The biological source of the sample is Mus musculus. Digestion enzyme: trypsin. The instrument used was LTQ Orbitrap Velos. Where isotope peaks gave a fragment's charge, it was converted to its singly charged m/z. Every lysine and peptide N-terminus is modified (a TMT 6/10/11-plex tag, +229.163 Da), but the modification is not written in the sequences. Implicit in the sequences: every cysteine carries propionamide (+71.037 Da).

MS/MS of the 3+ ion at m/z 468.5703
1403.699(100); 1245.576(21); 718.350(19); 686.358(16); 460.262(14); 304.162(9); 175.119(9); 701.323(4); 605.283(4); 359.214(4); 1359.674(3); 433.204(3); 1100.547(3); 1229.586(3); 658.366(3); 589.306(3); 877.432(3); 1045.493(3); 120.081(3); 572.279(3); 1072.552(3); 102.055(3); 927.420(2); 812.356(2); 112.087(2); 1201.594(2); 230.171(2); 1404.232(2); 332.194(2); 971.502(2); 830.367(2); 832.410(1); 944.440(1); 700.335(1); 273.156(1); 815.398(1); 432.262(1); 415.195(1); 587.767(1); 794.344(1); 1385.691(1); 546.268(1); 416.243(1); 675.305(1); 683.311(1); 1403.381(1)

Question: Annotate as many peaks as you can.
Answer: 175.12 = y1+ +R | 304.16 = y2+ +E | 433.20 = y3+ +E | 589.31 = y4+ +R | 718.35 = y5+ +E | 944.44 = y7+ +PE | 1045.49 = y8+ +T | 359.21 = b1+ +E | 460.26 = b2+ +T | 686.36 = b4+ +PE | 815.40 = b5+ +E | 971.50 = b6+ +R | 1100.55 = b7+ +E | 1229.59 = b8+ +E | 415.20 = y3-H2O+ | 572.28 = y4-NH3+ | 700.34 = y5-H2O+ | 701.32 = y5-NH3+ | 830.37 = y6-NH3+ | 927.42 = y7-NH3+ | 432.26 = a2+ | 658.37 = a4+ | 1072.55 = a7+ | 1201.59 = a8+ | 1403.70 = p+ | 102.06 = imm(E) | 112.09 = imm(R-NH3) | 230.17 = intact tag

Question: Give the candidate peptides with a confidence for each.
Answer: ETPEEREER (0.99)